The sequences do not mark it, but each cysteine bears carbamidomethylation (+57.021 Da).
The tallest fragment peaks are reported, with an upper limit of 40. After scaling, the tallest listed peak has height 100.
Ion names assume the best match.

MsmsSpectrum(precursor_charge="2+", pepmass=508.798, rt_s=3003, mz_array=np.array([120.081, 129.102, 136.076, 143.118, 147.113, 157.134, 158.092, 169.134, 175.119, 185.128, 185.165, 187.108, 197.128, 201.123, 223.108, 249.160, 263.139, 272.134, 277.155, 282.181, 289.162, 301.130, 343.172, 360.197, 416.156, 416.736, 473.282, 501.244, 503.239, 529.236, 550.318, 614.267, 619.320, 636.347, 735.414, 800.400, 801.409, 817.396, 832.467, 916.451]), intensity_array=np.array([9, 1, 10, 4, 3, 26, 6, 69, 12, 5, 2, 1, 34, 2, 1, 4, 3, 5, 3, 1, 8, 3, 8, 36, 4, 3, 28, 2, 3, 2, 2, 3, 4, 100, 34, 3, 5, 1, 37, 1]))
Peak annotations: 175.119: y1 +R, 289.162: y3 +GG, 360.197: y4 +A, 473.282: y5 +L, 636.347: y6 +Y, 735.414: y7 +V, 832.467: y8 +P, 416.736: y8^2, 185.128: b2 +AL, 282.181: b3 +P, 158.092: y1-NH3, 272.134: y3-NH3, 343.172: y4-NH3, 619.320: y6-NH3, 157.134: a2, 169.134: internal PV-CO, 197.128: internal PV, 249.160: internal YL-CO, 263.139: internal VY, 277.155: internal YL, 136.076: Imm-Y
Ranking: {"ALPVYLAGGR": 0.99}
Theoretical neutral mass: 1015.5815 Da; Bonds covered: 7 of 9; Neutral mass: 1015.581 Da; Peptide ends: one end was not made by the enzyme

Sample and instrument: Sample species: Mus musculus. Sample details: material: prostate; treatment: untreated; time: 8 weeks. Proteolytic enzyme: trypsin. Fragmentation by HCD; spectra measured on Q Exactive.